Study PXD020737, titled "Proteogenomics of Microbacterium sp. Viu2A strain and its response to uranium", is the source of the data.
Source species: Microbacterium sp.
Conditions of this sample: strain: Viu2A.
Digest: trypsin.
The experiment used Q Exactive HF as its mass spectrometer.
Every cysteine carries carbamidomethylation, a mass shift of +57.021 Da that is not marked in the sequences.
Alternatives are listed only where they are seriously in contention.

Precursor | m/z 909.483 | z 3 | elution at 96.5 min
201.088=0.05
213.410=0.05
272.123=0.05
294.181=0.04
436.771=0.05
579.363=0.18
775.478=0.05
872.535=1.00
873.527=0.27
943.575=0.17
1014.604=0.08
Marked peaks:
872.54,y8
579.36,y5
943.58,y9
1014.60,y10
201.09,int(EA)
272.12,int(EAA)
775.48,y7
436.77,y8^2+
294.18,int(PPV)
Shortlist:
#1 LTGSTPVISNEEAAAAAEAAPPVPPLPR, 0.60
#2 other, 0.40
Precursor neutral mass: 2725.427 Da